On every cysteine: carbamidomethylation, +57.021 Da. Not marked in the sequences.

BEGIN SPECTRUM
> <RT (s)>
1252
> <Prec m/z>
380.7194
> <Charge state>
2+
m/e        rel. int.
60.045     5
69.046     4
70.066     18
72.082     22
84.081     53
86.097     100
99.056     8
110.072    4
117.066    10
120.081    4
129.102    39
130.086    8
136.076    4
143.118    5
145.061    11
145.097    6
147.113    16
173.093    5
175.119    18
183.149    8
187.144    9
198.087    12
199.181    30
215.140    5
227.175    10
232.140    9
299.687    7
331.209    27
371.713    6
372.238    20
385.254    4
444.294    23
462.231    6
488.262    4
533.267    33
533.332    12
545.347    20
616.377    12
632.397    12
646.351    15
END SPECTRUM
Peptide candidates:
1) GSATLVGR	99%
Mods: none
Molecular formula: C31H57N11O11
Theoretical neutral mass: 759.4239 Da
Precursor error: +0.5 ppm
Intensity explained: 46%
Cleavages seen: 5 of 7
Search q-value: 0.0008
Protein: Argininosuccinate synthase (argG, A0ABX6EJS6)
Location: 356-363
Observed mass: 759.424 Da
Stretches of unproven order: G1-S2, A3-T4
Labelled peaks: 86.097 = L/I immonium, 331.209 = y3, 444.294 = y4, 72.082 = V immonium, 175.119 = y1, 616.377 = y6, 198.087 = b3-H2O, 145.061 = b2, 117.066 = a2, 232.140 = y2, 187.144 = internal TL-CO, 299.687 = y6-H2O++, 371.713 = precursor-H2O++, 145.097 = internal AT-CO, 215.140 = internal TL, 60.045 = S immonium, 173.093 = internal AT

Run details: Sample origin: Methylocystis hydrogenophila. The sample: strain: SC2; material: cells. The sample was digested using trypsin. Instrument for these spectra: Q Exactive.